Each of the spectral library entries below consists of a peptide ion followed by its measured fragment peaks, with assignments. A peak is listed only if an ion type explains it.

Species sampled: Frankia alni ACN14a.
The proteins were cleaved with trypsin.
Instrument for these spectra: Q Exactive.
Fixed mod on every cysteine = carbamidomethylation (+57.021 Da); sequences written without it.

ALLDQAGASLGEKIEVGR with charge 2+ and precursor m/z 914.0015
157.134|23 (a2)
175.119|14 (y1)
185.129|37 (b2)
200.103|5 (QA internal)
229.118|6 (LD internal)
232.140|22 (y2)
244.091|7 (DQ internal)
298.212|10 (b3)
315.129|10 (DQA internal)
331.209|20 (y3)
357.177|12 (LDQ internal)
413.241|14 (b4)
428.212|11 (LDQA internal)
460.250|23 (y4)
541.299|7 (b5)
573.338|15 (y5)
608.339|11 (y12(2+))
612.335|12 (b6)
643.858|11 (y13(2+))
698.882|8 (y14-H2O(2+))
699.376|26 (y14-NH3(2+))
701.433|18 (y6)
707.886|23 (y14(2+))
765.399|23 (y15(2+))
821.942|28 (y16(2+))
830.476|7 (y7)
887.494|48 (y8)
905.002|9 (prec-H2O(2+))
905.498|13 (prec-NH3(2+))
1000.580|25 (y9)
1087.611|53 (y10)
1158.649|22 (y11)
1215.670|100 (y12)
1286.705|65 (y13)
1397.740|9 (y14-NH3)
1414.766|15 (y14)
1529.797|25 (y15)
Conf.: almost certain